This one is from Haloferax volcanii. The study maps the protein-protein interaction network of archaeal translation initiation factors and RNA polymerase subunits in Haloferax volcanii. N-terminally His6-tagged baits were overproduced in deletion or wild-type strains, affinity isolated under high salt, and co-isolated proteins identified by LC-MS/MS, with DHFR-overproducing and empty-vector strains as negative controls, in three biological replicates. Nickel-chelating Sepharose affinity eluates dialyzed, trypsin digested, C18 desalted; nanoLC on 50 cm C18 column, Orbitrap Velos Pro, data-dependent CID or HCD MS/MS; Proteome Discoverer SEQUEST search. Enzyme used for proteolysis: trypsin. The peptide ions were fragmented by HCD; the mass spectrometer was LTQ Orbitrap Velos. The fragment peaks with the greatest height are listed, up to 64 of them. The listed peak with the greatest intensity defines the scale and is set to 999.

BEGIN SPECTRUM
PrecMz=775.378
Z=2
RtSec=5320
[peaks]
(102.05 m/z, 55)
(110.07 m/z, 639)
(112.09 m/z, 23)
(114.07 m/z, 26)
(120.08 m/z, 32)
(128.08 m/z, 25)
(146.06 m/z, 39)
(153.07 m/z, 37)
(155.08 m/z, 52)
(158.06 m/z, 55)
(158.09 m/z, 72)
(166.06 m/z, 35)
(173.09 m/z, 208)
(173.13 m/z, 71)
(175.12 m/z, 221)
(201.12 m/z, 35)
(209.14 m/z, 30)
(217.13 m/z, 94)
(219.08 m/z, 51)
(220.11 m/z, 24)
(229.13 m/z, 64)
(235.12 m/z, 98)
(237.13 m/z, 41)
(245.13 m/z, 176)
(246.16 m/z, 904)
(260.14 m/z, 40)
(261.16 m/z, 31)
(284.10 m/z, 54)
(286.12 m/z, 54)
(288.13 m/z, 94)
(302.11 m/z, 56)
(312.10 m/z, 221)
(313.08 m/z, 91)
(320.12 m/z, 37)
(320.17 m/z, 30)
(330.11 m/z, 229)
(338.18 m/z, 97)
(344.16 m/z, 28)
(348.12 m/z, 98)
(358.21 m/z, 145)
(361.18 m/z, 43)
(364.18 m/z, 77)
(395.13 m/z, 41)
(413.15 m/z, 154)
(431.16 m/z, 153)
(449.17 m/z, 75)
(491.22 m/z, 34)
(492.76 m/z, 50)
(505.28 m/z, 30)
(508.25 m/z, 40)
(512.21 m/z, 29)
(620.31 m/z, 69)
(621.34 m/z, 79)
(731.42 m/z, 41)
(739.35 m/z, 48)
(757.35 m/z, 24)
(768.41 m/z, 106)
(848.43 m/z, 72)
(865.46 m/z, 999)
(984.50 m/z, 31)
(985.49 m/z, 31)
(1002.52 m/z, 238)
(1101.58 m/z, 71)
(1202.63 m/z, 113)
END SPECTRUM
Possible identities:
#1 EW[Dioxidation]TVHPFLFDAR, high
Mods: dioxidation on W2; Chemical formula: C73H100N18O20; Bonds covered: 10 of 11; Neutral mass: 1548.741 Da; Order not fixed by the main ion series: E1-W2
Peak assignments: [(102.05, "a1+"), (110.07, "Imm-H"), (112.09, "Imm-R-NH3"), (120.08, "Imm-F"), (158.09, "y1-NH3+"), (173.13, "int(TV-CO)"), (175.12, "y1+"), (201.12, "int(TV)"), (209.14, "int(VH-CO)"), (217.13, "int(PF-CO)"), (229.13, "y2-NH3+"), (235.12, "int(HP)"), (237.13, "int(VH)"), (245.13, "int(PF)"), (246.16, "y2+"), (261.16, "int(FL)"), (320.12, "a2+"), (320.17, "int(TVH-H2O)"), (330.11, "b2-H2O+"), (338.18, "int(TVH)"), (344.16, "y3-NH3+"), (348.12, "b2+"), (358.21, "int(PFL)"), (361.18, "y3+"), (431.16, "b3-H2O+"), (449.17, "b3+"), (491.22, "y4-NH3+"), (492.76, "y8-H2O++"), (505.28, "int(PFLF)"), (508.25, "y4+"), (620.31, "int(PFLFD)"), (621.34, "y5+"), (768.41, "y6+"), (848.43, "y7-NH3+"), (865.46, "y7+"), (984.50, "y8-H2O+"), (985.49, "y8-NH3+"), (1002.52, "y8+"), (1101.58, "y9+"), (1202.63, "y10+")]